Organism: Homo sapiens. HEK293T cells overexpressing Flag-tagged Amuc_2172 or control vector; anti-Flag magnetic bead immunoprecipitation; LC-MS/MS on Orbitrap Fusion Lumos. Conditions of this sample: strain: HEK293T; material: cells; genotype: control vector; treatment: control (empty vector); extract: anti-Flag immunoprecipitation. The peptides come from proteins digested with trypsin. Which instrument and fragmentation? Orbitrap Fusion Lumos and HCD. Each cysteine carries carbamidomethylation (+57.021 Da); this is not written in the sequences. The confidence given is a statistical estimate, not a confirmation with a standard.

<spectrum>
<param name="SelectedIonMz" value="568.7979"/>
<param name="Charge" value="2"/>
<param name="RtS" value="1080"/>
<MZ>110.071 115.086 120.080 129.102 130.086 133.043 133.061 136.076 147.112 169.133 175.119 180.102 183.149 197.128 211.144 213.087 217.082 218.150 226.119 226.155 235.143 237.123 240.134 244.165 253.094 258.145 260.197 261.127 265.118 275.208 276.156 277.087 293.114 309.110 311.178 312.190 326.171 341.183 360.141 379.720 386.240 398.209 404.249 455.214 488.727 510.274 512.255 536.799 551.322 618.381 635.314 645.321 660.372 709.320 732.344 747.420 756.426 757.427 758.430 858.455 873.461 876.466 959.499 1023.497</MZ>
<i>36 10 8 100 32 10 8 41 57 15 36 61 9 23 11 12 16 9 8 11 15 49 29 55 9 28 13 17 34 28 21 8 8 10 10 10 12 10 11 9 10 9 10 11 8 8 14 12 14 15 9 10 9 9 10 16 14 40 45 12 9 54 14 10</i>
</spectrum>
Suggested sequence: M[Oxidation]ELETIKEK
Match probability: 0.99
Modifications: oxidation on M1
Matched intensity: 27%
Source protein: Nuclear distribution protein nudE homolog 1 (NDE1, Q9NXR1)
Residues: 73-81
Organism: Homo sapiens
Residues the ladder does not order: M1-E2, T5-I6
Interpreted peaks: 129.102 = y1-H2O, 130.086 = y1-NH3, 147.112 = y1, 213.087 = b2-CH4SO, 258.145 = y2-H2O, 276.156 = y2, 277.087 = b2, 326.171 = b3-CH4SO, 386.240 = y3-H2O, 404.249 = y3, 455.214 = b4-CH4SO, 536.799 = parent-CH4SO^2, 618.381 = y5, 747.420 = y6